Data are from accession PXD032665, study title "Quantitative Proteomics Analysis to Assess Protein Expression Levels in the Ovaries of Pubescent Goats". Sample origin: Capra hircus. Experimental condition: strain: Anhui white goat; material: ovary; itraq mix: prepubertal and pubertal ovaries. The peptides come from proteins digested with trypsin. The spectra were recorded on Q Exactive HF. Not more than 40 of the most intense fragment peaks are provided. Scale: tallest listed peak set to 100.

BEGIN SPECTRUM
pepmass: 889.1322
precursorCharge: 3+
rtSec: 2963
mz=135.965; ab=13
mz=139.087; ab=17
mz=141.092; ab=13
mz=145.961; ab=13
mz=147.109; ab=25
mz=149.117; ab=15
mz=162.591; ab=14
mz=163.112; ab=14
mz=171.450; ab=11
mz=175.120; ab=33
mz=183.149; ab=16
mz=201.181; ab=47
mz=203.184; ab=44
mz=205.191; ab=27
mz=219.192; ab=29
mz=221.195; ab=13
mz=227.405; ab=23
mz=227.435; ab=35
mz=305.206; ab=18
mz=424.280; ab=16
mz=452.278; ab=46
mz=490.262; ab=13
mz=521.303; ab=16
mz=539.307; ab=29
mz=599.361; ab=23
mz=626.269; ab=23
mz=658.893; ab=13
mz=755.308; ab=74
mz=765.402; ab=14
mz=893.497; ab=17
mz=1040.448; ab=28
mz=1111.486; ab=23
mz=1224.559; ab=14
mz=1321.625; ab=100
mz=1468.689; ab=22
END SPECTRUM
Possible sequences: {"(itraq8)-FSPEK(itraq8)FPLAGLDENYC(pam)R": "70%"}
Precursor neutral mass: 2664.375 Da
Matched peaks: [(175.120, "y1"), (424.280, "a1"), (452.278, "b1"), (521.303, "b2-H2O"), (539.307, "b2"), (599.361, "b5^2"), (626.269, "y4"), (755.308, "y5"), (765.402, "b4"), (1040.448, "y8"), (1111.486, "y9"), (1224.559, "y10"), (1321.625, "y11"), (1468.689, "y12")]